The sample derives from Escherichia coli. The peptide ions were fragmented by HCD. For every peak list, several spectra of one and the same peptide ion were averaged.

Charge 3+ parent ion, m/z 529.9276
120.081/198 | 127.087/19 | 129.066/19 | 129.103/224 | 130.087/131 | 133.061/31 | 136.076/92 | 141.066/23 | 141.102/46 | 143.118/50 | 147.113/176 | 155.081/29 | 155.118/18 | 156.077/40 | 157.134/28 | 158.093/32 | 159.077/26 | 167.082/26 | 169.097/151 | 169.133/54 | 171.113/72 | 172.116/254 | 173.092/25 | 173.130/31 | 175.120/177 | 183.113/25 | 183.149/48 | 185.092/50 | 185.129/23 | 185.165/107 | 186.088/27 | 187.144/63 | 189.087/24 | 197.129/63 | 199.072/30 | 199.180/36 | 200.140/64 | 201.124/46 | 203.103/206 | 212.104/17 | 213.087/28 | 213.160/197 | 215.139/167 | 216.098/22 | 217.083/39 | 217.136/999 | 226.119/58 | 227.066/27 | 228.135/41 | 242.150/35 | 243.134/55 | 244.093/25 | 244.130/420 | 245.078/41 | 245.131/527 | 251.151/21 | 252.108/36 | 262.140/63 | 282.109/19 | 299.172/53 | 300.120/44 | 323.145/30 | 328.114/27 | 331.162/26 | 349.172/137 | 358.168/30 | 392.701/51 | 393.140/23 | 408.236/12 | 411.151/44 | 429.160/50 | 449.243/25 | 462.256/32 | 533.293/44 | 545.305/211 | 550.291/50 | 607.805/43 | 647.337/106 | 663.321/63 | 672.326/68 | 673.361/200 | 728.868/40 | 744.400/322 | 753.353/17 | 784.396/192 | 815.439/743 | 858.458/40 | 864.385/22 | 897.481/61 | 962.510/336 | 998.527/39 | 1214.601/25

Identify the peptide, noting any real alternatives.
MLEDTTIHNAISDK
How sure: secure, 99%
Runners-up: none

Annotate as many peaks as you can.
- 147.113: y1
- 262.140: y2
- 349.172: y3
- 462.256: y4
- 533.293: y5
- 647.337: y6
- 784.396: y7
- 392.701: y7 2+
- 897.481: y8
- 449.243: y8 2+
- 998.527: y9
- 550.291: y10 2+
- 1214.601: y11
- 607.805: y11 2+
- 672.326: y12 2+
- 728.868: y13 2+
- 245.131: b2
- 129.103: y1-H2O
- 130.087: y1-NH3
- 244.130: y2-H2O
- 331.162: y3-H2O
- 663.321: y12-H2O 2+
- 217.136: a2
- 299.172: NAI internal
- 323.145: HNA internal

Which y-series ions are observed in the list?
y1, y2, y3, y4, y5, y6, y7, y8, y9, y10, y11, y12 and y13.

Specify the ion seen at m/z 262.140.
Ion y2 is the peak at m/z 262.140: the last 2 residues (DK), charge 1+.

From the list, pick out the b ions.
b2.